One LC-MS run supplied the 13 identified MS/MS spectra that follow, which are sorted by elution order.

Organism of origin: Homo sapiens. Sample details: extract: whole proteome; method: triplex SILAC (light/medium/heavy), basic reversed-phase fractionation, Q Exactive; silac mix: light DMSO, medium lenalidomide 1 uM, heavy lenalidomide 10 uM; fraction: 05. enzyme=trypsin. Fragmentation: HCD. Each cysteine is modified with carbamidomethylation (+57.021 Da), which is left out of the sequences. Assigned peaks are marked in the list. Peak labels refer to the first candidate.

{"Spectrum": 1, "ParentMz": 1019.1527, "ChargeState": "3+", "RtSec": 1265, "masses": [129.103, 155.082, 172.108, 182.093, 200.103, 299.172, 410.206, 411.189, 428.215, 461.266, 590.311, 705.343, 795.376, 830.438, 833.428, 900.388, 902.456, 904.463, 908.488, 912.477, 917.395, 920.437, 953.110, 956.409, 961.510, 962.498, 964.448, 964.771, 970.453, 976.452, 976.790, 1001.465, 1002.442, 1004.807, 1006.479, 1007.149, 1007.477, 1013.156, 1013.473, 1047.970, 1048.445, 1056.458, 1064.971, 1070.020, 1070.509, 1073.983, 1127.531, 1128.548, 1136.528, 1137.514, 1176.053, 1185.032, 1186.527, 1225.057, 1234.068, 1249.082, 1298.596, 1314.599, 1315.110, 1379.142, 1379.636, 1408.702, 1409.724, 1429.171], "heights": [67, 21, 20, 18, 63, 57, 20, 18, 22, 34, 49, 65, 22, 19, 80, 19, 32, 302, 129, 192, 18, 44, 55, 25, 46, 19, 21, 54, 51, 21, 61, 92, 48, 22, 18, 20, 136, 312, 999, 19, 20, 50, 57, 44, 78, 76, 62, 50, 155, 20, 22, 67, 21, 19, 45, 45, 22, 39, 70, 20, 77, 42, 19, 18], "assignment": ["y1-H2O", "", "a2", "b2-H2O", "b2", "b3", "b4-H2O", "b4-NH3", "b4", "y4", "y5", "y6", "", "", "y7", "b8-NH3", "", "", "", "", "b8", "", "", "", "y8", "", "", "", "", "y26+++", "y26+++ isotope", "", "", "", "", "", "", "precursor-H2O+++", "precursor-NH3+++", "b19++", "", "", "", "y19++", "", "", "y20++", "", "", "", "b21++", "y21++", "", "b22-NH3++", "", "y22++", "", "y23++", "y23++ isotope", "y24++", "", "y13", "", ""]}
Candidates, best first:
1. QAVEMKN(deam)DKSEEEQSSSSVKKDETNVK (confidence 98%)

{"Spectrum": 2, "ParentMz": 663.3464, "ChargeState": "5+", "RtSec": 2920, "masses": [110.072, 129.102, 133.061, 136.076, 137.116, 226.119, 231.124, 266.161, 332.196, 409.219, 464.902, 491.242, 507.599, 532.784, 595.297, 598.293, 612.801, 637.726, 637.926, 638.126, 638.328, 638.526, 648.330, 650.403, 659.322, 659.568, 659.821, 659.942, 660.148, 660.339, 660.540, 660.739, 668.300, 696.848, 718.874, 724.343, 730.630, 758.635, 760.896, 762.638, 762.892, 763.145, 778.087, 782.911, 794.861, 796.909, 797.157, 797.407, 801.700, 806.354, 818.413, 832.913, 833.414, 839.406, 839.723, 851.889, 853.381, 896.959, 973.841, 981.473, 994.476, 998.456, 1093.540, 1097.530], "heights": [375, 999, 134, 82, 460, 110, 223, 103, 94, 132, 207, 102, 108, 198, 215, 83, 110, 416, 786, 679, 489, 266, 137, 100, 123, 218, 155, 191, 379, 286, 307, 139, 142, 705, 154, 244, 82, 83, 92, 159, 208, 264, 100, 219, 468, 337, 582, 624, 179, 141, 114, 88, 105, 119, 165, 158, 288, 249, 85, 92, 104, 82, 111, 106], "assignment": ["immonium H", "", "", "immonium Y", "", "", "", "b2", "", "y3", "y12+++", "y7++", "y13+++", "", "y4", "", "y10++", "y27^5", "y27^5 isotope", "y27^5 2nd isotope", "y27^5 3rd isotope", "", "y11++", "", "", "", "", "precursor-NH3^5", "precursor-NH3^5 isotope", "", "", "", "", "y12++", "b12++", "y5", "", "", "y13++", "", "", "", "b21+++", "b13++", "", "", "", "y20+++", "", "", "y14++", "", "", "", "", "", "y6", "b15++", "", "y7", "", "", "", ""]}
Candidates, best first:
1. KHELLNSTREDLQLDKPASGVKEEWYAR (confidence 99%)

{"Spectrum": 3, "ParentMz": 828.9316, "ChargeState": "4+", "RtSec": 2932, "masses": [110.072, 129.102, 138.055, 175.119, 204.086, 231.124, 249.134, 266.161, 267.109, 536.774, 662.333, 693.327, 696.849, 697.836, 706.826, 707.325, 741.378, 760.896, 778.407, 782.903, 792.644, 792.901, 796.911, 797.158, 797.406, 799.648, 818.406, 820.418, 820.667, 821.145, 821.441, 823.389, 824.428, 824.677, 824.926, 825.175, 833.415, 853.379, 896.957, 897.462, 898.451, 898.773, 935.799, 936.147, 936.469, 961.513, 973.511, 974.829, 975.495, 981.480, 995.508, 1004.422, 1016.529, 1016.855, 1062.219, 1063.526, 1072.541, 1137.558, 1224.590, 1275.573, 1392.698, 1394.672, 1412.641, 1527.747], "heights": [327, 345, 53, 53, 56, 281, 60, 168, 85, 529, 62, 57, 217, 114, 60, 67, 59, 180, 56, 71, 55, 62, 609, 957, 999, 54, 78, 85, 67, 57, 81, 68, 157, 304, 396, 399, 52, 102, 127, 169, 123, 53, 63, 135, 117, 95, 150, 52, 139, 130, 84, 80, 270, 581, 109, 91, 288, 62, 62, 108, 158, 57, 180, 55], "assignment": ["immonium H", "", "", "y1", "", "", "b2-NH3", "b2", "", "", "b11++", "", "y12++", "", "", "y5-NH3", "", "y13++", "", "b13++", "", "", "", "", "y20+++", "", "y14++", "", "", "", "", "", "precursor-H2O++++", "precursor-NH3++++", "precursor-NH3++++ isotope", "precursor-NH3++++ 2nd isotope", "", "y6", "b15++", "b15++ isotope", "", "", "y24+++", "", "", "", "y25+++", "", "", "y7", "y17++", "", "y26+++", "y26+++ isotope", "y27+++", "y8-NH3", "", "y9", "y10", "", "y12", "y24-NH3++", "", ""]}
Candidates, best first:
1. KHELLNSTREDLQLDKPASGVKEEWYAR (confidence 99%)

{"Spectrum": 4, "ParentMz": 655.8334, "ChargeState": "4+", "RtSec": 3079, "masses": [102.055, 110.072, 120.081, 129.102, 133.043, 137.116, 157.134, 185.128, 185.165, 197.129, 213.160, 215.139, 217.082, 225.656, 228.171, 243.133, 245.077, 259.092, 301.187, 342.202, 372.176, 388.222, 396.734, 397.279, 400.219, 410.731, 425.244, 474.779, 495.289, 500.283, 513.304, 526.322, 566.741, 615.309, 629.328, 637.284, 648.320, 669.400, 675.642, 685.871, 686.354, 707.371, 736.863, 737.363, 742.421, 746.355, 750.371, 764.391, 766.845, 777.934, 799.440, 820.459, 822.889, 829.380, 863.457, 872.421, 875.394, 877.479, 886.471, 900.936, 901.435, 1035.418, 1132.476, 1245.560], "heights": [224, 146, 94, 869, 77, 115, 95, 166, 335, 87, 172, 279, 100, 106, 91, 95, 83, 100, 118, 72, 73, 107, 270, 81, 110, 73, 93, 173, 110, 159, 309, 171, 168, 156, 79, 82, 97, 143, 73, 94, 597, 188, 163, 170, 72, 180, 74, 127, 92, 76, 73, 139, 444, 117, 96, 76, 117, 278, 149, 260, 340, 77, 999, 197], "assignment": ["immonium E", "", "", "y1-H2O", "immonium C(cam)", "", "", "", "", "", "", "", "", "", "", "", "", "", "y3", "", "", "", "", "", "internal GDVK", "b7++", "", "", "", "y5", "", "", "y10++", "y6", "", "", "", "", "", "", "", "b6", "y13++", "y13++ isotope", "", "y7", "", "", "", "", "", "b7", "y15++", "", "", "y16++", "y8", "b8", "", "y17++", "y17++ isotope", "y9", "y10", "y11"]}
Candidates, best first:
1. KYKSEALGVGDVKLPCEMDAQGPK (confidence 99%)

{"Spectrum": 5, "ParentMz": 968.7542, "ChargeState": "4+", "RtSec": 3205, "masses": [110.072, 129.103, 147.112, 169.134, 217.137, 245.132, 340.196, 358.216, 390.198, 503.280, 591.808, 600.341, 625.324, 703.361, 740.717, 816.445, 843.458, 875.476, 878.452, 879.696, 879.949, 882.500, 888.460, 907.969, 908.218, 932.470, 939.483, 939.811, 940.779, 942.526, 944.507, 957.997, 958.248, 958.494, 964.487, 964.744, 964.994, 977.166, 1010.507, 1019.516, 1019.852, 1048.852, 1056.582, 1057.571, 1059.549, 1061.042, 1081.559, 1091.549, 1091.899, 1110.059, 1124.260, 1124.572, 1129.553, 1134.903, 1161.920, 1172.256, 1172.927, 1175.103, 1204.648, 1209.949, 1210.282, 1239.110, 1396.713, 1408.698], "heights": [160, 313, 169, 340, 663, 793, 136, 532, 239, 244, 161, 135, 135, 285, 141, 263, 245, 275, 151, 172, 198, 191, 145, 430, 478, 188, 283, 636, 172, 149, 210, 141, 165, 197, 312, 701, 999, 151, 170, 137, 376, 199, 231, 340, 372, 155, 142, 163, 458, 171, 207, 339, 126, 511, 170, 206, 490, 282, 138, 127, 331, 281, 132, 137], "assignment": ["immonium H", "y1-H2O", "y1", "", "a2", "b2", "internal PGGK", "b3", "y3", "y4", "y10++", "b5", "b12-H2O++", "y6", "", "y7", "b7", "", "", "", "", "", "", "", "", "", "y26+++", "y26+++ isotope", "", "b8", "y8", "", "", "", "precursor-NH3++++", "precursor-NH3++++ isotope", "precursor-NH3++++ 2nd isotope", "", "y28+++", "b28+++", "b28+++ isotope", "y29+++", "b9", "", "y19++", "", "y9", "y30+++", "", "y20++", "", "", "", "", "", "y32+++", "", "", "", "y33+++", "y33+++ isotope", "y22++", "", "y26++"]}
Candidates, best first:
1. LMLLEKDVNPGGKEETPGQRPAVTETHQLAELNEK (confidence 99%)

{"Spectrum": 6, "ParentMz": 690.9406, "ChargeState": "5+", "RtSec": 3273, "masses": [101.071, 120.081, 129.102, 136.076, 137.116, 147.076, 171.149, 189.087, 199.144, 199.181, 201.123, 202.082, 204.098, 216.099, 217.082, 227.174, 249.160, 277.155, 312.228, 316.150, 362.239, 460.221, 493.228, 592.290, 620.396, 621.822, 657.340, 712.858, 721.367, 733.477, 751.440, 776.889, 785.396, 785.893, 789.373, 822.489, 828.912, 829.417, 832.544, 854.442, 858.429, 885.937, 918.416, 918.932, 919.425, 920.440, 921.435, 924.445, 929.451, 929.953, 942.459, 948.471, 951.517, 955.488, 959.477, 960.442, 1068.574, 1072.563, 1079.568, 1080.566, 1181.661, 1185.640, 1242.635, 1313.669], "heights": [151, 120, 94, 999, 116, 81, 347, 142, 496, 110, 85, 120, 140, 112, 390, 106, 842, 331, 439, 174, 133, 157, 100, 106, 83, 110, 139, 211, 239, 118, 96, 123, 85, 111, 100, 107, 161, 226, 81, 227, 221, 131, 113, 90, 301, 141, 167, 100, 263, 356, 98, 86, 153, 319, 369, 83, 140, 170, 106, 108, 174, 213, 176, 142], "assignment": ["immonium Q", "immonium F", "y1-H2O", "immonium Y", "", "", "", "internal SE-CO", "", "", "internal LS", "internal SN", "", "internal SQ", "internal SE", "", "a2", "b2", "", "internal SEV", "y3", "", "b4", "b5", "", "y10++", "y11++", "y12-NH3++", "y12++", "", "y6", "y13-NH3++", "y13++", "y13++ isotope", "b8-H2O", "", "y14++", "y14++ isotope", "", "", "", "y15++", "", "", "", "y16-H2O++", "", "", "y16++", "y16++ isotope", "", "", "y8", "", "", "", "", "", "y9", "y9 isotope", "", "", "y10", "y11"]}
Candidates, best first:
1. YLSEVASGDNKQTTVSNSQQAYQEAFEISKK (confidence 90%)

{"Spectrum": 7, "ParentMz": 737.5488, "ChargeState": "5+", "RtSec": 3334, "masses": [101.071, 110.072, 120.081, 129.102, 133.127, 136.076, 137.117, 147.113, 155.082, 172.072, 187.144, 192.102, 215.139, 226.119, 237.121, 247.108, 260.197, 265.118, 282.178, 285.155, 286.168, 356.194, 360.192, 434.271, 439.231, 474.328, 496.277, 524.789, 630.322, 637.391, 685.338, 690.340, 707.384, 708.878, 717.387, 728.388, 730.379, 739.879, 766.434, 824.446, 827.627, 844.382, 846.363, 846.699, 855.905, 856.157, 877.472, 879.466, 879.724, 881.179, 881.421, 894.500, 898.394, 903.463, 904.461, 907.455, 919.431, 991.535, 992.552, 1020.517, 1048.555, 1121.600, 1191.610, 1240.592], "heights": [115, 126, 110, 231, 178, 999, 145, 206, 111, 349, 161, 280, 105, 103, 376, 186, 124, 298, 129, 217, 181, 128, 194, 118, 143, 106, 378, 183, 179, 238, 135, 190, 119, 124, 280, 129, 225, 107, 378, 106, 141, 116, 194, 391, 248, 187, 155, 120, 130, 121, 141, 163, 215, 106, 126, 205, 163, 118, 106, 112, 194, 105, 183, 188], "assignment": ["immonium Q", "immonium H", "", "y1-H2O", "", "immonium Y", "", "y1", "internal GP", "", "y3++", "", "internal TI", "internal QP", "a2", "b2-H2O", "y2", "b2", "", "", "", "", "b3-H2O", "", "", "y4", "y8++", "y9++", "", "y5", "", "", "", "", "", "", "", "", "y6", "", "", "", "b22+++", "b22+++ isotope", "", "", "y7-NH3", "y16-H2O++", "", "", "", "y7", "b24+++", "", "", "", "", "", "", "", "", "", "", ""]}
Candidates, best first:
1. YTIYSPKDGQPCMDHDRQTGEGVGPQEYTLLK (confidence 90%)

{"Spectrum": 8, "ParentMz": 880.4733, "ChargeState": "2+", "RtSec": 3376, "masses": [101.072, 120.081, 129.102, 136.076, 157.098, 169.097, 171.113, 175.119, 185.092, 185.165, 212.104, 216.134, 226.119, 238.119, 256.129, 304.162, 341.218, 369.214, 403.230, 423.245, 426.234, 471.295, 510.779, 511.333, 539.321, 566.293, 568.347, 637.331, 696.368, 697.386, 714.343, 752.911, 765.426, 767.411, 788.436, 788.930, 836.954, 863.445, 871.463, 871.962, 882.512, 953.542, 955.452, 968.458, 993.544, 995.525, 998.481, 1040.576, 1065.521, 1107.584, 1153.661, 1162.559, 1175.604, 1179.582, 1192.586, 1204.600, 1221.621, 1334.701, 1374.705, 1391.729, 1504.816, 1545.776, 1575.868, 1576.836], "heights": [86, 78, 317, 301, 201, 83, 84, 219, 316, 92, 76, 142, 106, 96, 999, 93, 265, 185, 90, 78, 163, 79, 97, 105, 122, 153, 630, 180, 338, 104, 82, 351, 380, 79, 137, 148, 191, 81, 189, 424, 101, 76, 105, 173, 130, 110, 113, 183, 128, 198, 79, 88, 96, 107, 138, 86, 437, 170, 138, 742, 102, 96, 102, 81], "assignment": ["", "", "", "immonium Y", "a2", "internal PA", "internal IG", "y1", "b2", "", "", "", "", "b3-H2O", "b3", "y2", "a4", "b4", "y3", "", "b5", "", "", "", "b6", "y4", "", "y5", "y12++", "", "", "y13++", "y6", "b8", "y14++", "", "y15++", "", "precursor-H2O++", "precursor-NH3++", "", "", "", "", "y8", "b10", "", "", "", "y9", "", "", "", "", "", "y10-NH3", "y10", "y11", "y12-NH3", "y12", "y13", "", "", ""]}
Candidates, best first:
1. SPAIGLNNLDKAYVER (confidence 99%)

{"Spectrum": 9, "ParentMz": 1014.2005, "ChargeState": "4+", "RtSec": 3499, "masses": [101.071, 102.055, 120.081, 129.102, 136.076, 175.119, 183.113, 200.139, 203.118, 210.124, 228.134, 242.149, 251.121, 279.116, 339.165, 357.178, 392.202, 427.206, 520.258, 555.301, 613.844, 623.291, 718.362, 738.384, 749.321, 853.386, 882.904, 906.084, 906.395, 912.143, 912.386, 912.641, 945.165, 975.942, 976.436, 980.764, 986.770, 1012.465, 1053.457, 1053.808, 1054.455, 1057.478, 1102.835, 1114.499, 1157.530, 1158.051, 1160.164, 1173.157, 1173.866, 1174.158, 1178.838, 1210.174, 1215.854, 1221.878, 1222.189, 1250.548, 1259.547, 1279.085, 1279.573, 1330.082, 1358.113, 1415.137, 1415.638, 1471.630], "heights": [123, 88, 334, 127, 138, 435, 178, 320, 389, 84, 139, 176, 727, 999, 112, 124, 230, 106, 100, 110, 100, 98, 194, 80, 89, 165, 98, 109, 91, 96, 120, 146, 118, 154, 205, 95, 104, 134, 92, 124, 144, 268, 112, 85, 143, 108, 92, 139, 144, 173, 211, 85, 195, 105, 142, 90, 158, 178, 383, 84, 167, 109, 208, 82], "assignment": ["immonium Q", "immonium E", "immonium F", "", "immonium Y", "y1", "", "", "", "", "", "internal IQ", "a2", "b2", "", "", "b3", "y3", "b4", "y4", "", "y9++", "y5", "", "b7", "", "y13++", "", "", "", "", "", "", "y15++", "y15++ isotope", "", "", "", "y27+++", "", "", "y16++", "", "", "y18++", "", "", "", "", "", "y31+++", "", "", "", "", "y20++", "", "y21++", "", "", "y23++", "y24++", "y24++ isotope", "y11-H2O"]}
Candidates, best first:
1. FMIQGGDFSNQNGTGGESIYGEKFEDENFHYKHDR (confidence 99%)

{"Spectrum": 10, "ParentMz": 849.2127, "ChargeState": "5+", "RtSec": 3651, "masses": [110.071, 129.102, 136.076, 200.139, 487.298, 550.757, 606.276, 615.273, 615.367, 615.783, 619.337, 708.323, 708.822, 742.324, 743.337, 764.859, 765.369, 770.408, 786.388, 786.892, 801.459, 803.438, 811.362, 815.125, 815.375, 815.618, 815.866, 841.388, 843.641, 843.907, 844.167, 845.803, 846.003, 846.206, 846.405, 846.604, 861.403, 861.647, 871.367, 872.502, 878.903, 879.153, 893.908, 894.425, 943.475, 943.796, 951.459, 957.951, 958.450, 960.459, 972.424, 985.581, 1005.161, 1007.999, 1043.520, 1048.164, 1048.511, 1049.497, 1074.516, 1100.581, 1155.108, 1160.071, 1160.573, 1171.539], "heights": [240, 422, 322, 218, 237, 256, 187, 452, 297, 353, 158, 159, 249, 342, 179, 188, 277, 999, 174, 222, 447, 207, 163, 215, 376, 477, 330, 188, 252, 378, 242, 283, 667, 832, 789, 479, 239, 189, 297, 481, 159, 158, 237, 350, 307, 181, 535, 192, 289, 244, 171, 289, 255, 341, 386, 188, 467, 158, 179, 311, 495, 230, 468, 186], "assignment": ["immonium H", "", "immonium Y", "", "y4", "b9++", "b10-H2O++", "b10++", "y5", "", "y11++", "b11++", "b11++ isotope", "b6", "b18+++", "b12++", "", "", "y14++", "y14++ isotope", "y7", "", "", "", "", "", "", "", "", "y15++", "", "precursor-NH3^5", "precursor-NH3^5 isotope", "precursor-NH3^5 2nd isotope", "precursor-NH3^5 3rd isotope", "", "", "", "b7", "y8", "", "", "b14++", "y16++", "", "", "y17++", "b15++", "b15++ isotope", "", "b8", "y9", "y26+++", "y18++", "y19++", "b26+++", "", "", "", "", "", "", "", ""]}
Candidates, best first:
1. FHRDADETKEWIEEKNQALNTDNYGHDLASVQALQR (confidence 99%)

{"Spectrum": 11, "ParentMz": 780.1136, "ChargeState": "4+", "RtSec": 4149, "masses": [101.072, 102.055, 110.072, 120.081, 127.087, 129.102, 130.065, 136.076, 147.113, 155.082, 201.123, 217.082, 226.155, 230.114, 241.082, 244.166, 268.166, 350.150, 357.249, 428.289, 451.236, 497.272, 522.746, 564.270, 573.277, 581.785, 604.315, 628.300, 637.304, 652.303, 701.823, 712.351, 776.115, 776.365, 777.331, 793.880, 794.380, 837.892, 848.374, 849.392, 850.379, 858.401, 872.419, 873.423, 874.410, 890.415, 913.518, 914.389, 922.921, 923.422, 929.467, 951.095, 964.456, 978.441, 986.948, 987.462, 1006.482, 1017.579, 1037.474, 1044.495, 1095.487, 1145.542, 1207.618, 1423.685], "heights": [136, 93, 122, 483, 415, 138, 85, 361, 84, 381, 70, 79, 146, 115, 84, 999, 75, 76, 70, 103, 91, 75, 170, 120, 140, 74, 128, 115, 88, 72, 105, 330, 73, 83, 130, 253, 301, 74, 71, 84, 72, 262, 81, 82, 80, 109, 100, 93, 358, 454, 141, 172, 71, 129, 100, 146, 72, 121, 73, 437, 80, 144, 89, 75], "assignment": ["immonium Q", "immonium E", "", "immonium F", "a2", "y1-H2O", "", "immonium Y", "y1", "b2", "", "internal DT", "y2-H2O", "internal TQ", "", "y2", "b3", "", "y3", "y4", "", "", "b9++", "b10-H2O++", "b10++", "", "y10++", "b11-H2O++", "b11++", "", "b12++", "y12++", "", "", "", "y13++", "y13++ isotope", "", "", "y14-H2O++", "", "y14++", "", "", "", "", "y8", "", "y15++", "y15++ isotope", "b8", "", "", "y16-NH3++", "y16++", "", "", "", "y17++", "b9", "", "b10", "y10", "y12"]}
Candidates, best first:
1. GPLGRWDFDTQEEYSEYMNNKEALPK (confidence 99%)

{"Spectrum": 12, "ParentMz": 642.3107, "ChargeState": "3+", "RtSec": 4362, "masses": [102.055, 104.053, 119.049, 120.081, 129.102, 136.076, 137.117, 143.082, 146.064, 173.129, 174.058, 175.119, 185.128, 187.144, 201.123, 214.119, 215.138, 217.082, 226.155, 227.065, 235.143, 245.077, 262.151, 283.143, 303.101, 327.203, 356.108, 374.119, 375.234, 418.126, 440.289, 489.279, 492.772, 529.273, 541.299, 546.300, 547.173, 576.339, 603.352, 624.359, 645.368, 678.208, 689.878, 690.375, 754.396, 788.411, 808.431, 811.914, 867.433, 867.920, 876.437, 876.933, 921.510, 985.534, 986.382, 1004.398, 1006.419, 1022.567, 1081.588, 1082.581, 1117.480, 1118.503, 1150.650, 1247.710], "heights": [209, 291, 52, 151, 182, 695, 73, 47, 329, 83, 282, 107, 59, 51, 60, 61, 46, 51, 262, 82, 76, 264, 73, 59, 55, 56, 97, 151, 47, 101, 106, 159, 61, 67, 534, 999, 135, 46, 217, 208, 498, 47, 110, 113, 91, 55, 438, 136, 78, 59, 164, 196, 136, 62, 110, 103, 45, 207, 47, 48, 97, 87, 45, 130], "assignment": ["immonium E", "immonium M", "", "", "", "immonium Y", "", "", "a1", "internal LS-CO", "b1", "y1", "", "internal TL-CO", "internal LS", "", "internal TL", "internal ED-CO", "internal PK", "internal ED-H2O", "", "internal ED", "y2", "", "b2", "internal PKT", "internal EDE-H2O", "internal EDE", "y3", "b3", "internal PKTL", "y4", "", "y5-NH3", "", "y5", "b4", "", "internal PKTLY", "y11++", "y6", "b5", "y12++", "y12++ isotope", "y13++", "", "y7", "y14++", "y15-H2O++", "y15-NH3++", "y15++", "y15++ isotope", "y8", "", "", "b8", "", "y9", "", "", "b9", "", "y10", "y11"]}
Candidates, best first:
1. (ac)-MEDEMPKTLYVGNLSR (confidence 99%)

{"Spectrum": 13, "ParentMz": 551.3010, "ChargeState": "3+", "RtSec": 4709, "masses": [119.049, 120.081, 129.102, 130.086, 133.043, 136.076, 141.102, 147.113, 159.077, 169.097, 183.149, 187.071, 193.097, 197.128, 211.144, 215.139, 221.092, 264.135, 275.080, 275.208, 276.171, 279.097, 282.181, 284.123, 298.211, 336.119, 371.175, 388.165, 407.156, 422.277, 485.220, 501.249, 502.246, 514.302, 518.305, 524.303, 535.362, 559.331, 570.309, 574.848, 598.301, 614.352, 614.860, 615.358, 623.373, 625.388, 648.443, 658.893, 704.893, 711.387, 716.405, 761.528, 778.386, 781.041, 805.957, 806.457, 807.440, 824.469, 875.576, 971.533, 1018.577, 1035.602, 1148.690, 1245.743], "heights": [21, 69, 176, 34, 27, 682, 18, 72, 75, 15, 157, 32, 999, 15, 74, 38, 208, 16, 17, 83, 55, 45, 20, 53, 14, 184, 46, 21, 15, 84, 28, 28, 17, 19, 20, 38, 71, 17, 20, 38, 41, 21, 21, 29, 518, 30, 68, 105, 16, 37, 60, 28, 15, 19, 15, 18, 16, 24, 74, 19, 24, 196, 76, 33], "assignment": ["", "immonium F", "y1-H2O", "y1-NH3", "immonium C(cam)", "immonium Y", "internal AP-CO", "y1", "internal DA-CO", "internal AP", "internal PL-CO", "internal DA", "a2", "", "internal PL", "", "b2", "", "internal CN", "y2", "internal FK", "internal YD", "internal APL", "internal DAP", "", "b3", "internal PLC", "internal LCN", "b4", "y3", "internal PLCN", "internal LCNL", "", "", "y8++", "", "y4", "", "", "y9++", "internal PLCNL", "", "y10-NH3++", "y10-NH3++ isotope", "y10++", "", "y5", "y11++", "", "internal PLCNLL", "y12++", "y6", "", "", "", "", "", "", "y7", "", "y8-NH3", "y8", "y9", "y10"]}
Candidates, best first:
1. GYDAPLCNLLLFKK (confidence 99%)